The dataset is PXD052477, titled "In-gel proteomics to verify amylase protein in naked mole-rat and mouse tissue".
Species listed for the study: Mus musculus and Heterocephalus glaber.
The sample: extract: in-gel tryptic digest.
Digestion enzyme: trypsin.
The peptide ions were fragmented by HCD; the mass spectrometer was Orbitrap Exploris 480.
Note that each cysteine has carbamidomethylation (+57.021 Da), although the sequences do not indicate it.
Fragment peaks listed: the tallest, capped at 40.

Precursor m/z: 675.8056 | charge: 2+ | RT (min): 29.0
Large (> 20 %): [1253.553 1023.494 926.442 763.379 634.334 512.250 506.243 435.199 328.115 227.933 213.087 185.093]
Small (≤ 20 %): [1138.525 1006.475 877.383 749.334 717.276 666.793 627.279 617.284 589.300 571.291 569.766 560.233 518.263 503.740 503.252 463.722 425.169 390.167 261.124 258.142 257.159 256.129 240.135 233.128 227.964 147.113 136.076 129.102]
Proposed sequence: PDDPYEKACQK (very high)
Molecular formula: C57H87N15O21S
Matched intensity: 89%
Bonds covered: 9 of 10
Taxon: Heterocephalus glaber
Neutral mass: 1349.597 Da
Specificity: one end was not made by the enzyme
Order taken from the database: C9-Q10
Ions assigned:
* 1023.49 = y8
* 328.12 = b3
* 512.25 = y8++
* 763.38 = y6
* 213.09 = b2
* 506.24 = y4
* 634.33 = y5
* 926.44 = y7
* 185.09 = a2
* 435.20 = y3
* 1253.55 = y10
* 569.77 = y9++
* 1138.53 = y9
* 390.17 = internal-PYE
* 627.28 = y10++
* 129.10 = y1-H2O
* 749.33 = internal-PYEKAC
* 589.30 = internal-PYEKA
* 233.13 = internal-PY-CO
* 463.72 = y7++
* 518.26 = internal-PYEK
* 136.08 = imm(Y)
* 666.79 = parent-H2O++
* 1006.48 = y8-NH3
* 503.74 = y8-NH3++
* 147.11 = y1
* 717.28 = b6
* 258.14 = y2-NH3
* 425.17 = b4
* 261.12 = internal-PY
* 257.16 = y2-H2O
* 503.25 = y8-H2O++